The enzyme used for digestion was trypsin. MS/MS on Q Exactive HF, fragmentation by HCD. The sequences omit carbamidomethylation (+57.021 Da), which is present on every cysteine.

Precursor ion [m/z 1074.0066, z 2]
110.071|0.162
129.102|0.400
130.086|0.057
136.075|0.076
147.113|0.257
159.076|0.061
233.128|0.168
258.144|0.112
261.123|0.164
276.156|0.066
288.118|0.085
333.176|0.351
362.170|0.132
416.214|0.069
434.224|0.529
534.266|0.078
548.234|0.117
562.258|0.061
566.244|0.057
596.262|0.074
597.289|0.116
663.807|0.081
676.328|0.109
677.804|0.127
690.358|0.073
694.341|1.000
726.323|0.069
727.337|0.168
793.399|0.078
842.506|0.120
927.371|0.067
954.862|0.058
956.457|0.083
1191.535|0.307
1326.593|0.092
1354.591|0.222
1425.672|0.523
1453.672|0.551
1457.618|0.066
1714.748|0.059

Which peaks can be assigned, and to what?
147.11 -> y1; 276.16 -> y2; 333.18 -> y3; 434.22 -> y4; 597.29 -> y5; 694.34 -> y6; 793.40 -> y7; 956.46 -> y8; 562.26 -> b5; 690.36 -> b6; 1191.54 -> b10; 596.26 -> b10(2+); 1354.59 -> b11; 677.80 -> b11(2+); 1453.67 -> b12; 727.34 -> b12(2+); 129.10 -> y1-H2O; 130.09 -> y1-NH3; 258.14 -> y2-H2O; 416.21 -> y4-H2O; 676.33 -> y6-H2O; 534.27 -> a5; 1425.67 -> a12; 159.08 -> internal TG; 233.13 -> internal PY-CO; 261.12 -> internal PY; 288.12 -> internal TGE; 362.17 -> internal PYT; 548.23 -> internal PYTGE; 110.07 -> Imm-H; 136.08 -> Imm-Y

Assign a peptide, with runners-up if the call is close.
[-17.0265]-QALEHKDRDDYVPYTGEK
Confidence: secure